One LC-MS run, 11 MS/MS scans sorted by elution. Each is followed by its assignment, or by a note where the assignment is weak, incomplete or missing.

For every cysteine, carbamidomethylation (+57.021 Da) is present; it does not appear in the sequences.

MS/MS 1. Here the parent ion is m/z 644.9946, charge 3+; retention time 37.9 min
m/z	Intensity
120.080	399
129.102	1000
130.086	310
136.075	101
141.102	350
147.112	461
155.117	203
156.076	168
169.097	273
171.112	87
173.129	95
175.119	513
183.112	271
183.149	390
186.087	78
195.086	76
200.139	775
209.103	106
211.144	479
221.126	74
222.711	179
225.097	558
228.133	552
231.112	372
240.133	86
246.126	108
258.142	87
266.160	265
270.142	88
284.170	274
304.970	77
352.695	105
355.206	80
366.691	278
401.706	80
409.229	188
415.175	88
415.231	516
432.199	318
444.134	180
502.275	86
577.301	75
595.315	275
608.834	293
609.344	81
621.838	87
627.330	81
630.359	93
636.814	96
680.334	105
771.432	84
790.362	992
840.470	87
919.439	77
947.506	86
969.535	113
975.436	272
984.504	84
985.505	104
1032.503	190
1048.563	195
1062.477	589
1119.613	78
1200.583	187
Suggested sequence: HSSILGHSEGSGPIAFAHK at M+1 [99%]
Mods: none | Formula: C85H130N26O26 | Monoisotopic mass: 1930.9650 Da | Cleavages seen: 9 of 18 | Residues the ladder does not order: H1-S2, S3-G6, S8-S11, G12-I14
Matched peaks: 120.080 immonium F, 129.102 y1-H2O, 130.086 y1-NH3, 147.112 y1, 225.097 b2, 266.160 y2-H2O, 284.170 y2, 355.206 y3, 366.691 b7^2, 502.275 y4, 577.301 b6-H2O, 595.315 b6, 680.334 b14^2, 840.470 y8, 1200.583 y12

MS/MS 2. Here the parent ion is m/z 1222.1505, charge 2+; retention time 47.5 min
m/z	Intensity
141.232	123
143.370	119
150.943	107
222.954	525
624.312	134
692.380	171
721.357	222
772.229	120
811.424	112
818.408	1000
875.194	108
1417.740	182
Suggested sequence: SVVSHSLTTLGVEVSKPPPQHDK at M+1 [60%]
Matched peaks: 721.357 y6, 811.424 b8, 818.408 y7, 1417.740 y13

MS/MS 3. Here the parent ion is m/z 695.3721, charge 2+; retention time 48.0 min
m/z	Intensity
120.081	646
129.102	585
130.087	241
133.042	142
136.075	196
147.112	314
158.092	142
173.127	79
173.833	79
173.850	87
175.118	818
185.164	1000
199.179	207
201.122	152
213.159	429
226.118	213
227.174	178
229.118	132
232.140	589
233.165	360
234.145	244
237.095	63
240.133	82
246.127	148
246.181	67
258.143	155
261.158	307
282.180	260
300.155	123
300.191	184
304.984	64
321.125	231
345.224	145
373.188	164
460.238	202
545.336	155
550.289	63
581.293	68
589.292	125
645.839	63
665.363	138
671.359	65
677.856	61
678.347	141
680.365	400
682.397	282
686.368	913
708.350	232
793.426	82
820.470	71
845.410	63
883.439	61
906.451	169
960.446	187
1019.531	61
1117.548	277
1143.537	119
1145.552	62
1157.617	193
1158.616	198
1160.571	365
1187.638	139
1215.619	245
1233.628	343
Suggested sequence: VISLSGEHSIIGR, carrying a sodium ion in place of a proton (+21.982 Da) at an undetermined site [90%]
Matched peaks: 158.092 y1-NH3, 173.127 int(IS-CO), 175.118 y1, 185.164 a2, 199.179 int(II-CO), 201.122 int(IS), 213.159 b2, 227.174 int(II), 232.140 y2, 240.133 int(LSG-H2O), 258.143 int(LSG), 282.180 b3-H2O, 300.191 b3, 345.224 y3, 545.336 y5, 589.292 y11^2, 645.839 y12^2, 682.397 y6, 686.368 prec-H2O^2, 708.350 b7, 845.410 b8, 960.446 y9-NH3, 1158.616 b11, 1160.571 y11-NH3, 1187.638 a12, 1215.619 b12

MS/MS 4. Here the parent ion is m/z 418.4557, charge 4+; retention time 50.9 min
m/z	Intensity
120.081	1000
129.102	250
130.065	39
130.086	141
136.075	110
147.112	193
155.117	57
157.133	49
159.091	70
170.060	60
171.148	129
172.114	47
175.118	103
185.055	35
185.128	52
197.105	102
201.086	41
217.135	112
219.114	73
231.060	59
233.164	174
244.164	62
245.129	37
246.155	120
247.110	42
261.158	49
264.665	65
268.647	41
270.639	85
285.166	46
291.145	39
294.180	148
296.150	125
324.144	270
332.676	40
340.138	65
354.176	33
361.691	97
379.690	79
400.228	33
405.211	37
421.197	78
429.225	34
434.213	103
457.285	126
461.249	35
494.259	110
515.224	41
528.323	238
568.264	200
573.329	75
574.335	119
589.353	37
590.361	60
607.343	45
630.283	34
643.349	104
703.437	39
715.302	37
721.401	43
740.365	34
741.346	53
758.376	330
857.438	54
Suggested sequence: HWPFM[Oxidation]VVN[Deamidated]DAGRPK [90%]
Mods: oxidation on M5 and deamidation on N8 | Formula: C76H111N21O20S | Monoisotopic mass: 1669.8035 Da | Precursor error: -5.9 ppm | Cleavages seen: 11 of 13 | Residues the ladder does not order: H1-W2, G11-R12
Matched peaks: 120.081 immonium F, 129.102 y1-H2O, 130.086 y1-NH3, 147.112 y1, 159.091 immonium W, 219.114 int(M[Oxidation]V-CO), 231.060 int(N[Deamidated]D), 244.164 y2, 245.129 int(PF), 247.110 int(M[Oxidation]V), 264.665 y5^2, 285.166 int(AGR), 296.150 a2, 324.144 b2, 379.690 y7^2, 421.197 b3, 429.225 y8^2, 457.285 y4, 528.323 y5, 568.264 b4, 643.349 y6, 715.302 b5, 740.365 y7-H2O, 741.346 y7-NH3, 758.376 y7, 857.438 y8

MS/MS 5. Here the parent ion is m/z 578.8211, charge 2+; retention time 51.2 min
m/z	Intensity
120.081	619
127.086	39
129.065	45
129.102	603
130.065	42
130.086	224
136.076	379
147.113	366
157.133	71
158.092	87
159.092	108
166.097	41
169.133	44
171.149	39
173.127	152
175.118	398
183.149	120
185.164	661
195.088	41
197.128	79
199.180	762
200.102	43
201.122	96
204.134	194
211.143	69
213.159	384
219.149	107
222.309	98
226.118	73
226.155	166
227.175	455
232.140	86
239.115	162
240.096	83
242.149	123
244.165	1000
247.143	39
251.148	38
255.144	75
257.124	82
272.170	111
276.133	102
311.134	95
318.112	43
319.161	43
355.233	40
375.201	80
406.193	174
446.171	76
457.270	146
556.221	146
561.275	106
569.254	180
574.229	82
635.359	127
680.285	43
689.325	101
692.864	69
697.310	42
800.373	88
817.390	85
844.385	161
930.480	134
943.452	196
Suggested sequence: LLIQQAMDPK [99%]
Mods: none | Formula: C51H89N13O15S | Monoisotopic mass: 1155.6322 Da | Precursor error: -3.9 ppm | Cleavages seen: 6 of 9 | Residues the ladder does not order: A6-D8
Matched peaks: 129.102 y1-H2O, 130.086 y1-NH3, 147.113 y1, 199.180 a2, 226.155 y2-H2O, 227.175 b2, 244.165 y2, 318.112 int(AMD), 355.233 int(LIQ), 446.171 int(QAMD), 561.275 y5, 689.325 y6, 800.373 y7-NH3, 817.390 y7, 930.480 y8

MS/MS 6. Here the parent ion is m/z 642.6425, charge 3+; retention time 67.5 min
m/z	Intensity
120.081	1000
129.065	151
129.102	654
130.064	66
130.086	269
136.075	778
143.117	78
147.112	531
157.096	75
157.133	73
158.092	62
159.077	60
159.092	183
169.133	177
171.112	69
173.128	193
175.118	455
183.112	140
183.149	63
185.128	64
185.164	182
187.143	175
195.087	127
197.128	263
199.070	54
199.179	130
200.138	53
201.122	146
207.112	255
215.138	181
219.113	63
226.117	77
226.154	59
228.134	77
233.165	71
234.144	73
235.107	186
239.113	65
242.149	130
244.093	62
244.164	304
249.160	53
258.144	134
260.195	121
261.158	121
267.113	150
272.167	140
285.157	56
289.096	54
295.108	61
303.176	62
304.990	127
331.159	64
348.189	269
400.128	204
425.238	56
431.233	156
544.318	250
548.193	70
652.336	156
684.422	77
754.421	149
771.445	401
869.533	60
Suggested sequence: QCQMFTDQIQVLQQR at M+3 [90%] or QCQMFTDQ[Deamidated]IQVLQQR at M+2 [5%]
The 1 Da shift has two readings: isotope or deamidation.
Mods: only the fixed ones | Formula: C80H131N25O26S2 | Monoisotopic mass: 1921.9139 Da | Cleavages seen: 7 of 14 | Residues the ladder does not order: Q1-C2, Q3-M4, F5-I9, Q10-V11
Matched peaks (top candidate): 120.081 immonium F, 158.092 y1-NH3, 175.118 y1, 289.096 b2, 303.176 y2, 400.128 b3-NH3, 431.233 y3, 544.318 y4, 548.193 b4, 754.421 y6-NH3, 771.445 y6

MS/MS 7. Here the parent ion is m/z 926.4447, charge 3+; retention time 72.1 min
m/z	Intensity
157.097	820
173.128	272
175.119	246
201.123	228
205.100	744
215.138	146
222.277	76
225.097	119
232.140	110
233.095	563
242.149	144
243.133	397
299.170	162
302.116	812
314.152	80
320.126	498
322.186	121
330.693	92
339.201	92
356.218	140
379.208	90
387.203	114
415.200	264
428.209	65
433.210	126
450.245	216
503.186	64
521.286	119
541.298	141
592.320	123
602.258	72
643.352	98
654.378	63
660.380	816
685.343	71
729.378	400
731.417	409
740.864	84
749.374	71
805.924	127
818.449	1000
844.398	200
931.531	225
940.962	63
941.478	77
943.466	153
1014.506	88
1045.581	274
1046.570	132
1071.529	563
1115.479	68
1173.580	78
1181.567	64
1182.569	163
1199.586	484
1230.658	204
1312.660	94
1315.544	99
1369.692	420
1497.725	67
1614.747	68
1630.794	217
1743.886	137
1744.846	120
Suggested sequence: TMSIVSYN[Deamidated]HLGNNDGQNLSAPLQFR [75%] or TMSIVSYNHLGNN[Deamidated]DGQNLSAPLQFR [5%]
Localization is not certain.
Matched peaks (top candidate): 173.128 int(SI-CO), 175.119 y1, 201.123 int(SI), 205.100 a2, 233.095 b2, 242.149 int(LQ), 302.116 b3-H2O, 320.126 b3, 322.186 y2, 330.693 y5^2, 339.201 int(PLQ), 415.200 b4-H2O, 433.210 b4, 450.245 y3, 503.186 int(SYN[Deamidated]H), 643.352 y5-NH3, 660.380 y5, 731.417 y6, 818.449 y7, 931.531 y8, 940.962 y17^2, 1045.581 y9, 1230.658 y11, 1630.794 y15, 1743.886 y16

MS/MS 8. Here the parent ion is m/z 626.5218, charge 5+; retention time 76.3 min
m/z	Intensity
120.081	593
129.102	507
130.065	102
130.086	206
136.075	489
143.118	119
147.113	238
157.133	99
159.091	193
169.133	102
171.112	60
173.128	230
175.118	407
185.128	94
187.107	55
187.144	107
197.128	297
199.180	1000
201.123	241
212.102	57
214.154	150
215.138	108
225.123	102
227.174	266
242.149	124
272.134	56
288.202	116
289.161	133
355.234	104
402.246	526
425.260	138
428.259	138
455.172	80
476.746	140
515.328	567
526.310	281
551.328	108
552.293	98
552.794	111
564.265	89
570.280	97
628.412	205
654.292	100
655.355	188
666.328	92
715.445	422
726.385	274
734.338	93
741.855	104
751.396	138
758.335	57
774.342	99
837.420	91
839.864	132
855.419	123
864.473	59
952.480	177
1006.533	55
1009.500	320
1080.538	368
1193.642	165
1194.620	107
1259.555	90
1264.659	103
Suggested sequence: LIQLDDVTYHGFPNLHALAGPEAETHLR at M+1 [95%]
Mods: none | Formula: C141H215N39O42 | Monoisotopic mass: 3126.5887 Da | Cleavages seen: 12 of 27 | Residues the ladder does not order: L4-H16, A17-L18, P21-E22
Matched peaks: 120.081 immonium F, 136.075 immonium Y, 157.133 int(AL-CO), 173.128 int(VT-CO), 175.118 y1, 185.128 int(AL), 199.180 a2, 201.123 int(VT), 212.102 int(PN), 214.154 int(IQ-CO), 227.174 b2, 242.149 int(IQ), 288.202 y2, 355.234 b3, 425.260 y3, 476.746 y8^2, 526.310 y4, 655.355 y5, 726.385 y6, 837.420 y7-H2O, 952.480 y8, 1009.500 y9, 1080.538 y10, 1264.659 y12

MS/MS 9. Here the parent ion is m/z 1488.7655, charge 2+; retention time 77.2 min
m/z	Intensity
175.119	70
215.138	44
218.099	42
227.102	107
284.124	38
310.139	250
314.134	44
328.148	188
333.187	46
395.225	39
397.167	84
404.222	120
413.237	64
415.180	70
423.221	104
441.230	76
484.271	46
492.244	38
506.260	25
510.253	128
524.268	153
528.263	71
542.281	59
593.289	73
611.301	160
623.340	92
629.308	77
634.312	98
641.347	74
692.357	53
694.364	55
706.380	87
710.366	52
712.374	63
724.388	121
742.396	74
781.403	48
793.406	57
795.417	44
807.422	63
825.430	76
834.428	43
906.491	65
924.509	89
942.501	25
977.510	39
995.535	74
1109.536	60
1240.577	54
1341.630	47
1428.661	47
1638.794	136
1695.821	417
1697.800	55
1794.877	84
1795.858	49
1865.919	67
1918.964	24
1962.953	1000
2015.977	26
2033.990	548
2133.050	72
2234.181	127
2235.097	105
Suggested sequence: TLSPETITVAPAVGPLSTMSSTTVTEAGTR at M+1 [99%]
Mods: none | Formula: C126H215N33O47S | Monoisotopic mass: 2974.5169 Da | Cleavages seen: 20 of 29 | Residues the ladder does not order: T1-L2, S3-E5, P15-L16, S20-T22, T23-V24, T25-E26, G28-T29
Matched peaks: 175.119 y1, 215.138 b2, 227.102 int(PE), 310.139 int(PET-H2O), 314.134 int(SPE), 328.148 int(PET), 333.187 y3, 404.222 y4, 415.180 int(SPET), 441.230 int(PETI), 510.253 b5-H2O, 528.263 b5, 542.281 int(PETIT), 611.301 b6-H2O, 629.308 b6, 634.312 y6, 641.347 int(PETITV), 724.388 b7-H2O, 742.396 b7, 825.430 b8-H2O, 834.428 y8, 924.509 b9-H2O, 942.501 b9, 995.535 b10-H2O, 1109.536 y11, 1240.577 y12, 1341.630 y13, 1428.661 y14, 1638.794 y16, 1695.821 y17, 1794.877 y18, 1865.919 y19, 1962.953 y20, 2015.977 y21-H2O, 2033.990 y21, 2133.050 y22

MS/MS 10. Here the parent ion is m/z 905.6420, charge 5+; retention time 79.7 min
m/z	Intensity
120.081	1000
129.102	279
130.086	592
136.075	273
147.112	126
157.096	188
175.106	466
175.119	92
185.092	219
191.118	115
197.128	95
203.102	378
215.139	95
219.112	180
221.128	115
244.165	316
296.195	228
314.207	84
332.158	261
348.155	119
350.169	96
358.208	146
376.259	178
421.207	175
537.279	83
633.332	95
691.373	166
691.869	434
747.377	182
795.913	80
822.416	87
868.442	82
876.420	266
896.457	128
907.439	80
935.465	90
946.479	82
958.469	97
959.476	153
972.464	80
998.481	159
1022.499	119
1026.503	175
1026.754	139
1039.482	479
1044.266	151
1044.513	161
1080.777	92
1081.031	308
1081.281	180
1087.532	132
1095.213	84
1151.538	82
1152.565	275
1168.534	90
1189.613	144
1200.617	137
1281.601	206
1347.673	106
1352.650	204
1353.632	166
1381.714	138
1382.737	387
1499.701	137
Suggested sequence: TTFAISQAHLMTALAHTRPSISEDEGKEFAELYENFQNPK at M+2 [85%]
Mods: none | Formula: C200H305N53O65S | Monoisotopic mass: 4521.1911 Da | Cleavages seen: 16 of 39 | Residues the ladder does not order: I5-E23, D24-E25, G26-E28, F36-Q37
Matched peaks: 120.081 immonium F, 129.102 y1-H2O, 130.086 y1-NH3, 136.075 immonium Y, 147.112 y1, 175.106 a2, 185.092 b2-H2O, 191.118 int(FA-CO), 203.102 b2, 219.112 int(FA), 244.165 y2, 332.158 b3-H2O, 348.155 int(EFA), 350.169 b3, 358.208 y3, 421.207 b4, 633.332 y5, 747.377 y6, 822.416 b23^3, 876.420 y7, 907.439 y15^2, 1039.482 y8, 1152.565 y9, 1281.601 y10, 1352.650 y11, 1499.701 y12

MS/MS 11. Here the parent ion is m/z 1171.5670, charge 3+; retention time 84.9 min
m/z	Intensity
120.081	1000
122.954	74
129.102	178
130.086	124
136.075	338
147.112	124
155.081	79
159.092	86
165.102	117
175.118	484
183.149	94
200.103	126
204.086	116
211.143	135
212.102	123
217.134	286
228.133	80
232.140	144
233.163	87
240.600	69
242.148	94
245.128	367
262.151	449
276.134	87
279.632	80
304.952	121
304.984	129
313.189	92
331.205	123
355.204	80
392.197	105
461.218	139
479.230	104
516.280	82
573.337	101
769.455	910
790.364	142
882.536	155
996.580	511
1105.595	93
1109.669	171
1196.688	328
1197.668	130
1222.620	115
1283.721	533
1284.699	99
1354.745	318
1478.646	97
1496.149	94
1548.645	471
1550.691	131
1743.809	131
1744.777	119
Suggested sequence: ASTVMYHPEGESSTAPFFSMASSLNLPVLEVGR at M+1 [90%]
Mods: none | Formula: C155H239N39O50S2 | Monoisotopic mass: 3510.6799 Da | Cleavages seen: 13 of 32 | Residues the ladder does not order: A1-H7, P8-A15, P16-M20, P27-V28, L29-E30
Matched peaks: 120.081 immonium F, 136.075 immonium Y, 175.118 y1, 183.149 int(LP-CO), 211.143 int(LP), 217.134 int(PF-CO), 228.133 int(LN), 232.140 y2, 245.128 int(PF), 331.205 y3, 392.197 int(PFF), 479.230 int(PFFS), 573.337 y5, 769.455 y7, 790.364 b7, 882.536 y8, 996.580 y9, 1109.669 y10, 1196.688 y11, 1283.721 y12, 1354.745 y13, 1548.645 b15

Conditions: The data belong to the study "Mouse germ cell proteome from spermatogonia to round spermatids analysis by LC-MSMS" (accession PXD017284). The biological material was derived from Mus musculus. Proteomic profiling of mouse male germ cells isolated at nine sub-stages of spermatogenesis, from spermatogonia through meiosis to round spermatids. Each sample's peptides were split into five high-pH fractions and each fraction was analysed three times. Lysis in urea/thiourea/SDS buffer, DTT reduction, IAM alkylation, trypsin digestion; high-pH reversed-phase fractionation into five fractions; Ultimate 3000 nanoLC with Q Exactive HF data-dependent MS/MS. Conditions of this sample: material: male germ cells; fraction: fraction 4. The proteins were cleaved with trypsin. Spectra from Q Exactive HF, fragmentation method HCD.